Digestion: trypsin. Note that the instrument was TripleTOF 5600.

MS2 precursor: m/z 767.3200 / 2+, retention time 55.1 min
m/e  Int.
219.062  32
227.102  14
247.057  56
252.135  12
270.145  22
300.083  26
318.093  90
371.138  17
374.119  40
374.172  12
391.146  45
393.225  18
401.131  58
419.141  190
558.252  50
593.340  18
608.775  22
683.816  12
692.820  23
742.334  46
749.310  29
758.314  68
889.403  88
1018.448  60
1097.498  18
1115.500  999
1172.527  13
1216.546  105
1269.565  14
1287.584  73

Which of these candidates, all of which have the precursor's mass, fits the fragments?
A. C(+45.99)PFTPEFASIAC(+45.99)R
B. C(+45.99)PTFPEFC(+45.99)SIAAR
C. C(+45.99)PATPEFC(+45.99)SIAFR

The peptide is C(+45.99)PATPEFC(+45.99)SIAFR (C). Matches among the b and y ions: 3 for A, 3 for B and 14 for C.

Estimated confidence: almost certain, 99%
Marked peaks: 219.062: a2, 227.102: internal PE, 247.057: b2, 252.135: internal PAT-H2O, 270.145: internal PAT, 300.083: b3-H2O, 318.093: b3, 374.172: internal PEF, 391.146: a4, 393.225: y3, 401.131: b4-H2O, 419.141: b4, 558.252: y9++, 593.340: y5, 608.775: y10++, 683.816: y12-H2O++, 692.820: y12++, 742.334: y6, 758.314: precursor-H2O++, 889.403: y7, 1018.448: y8, 1097.498: y9-H2O, 1115.500: y9, 1216.546: y10, 1269.565: y11-H2O, 1287.584: y11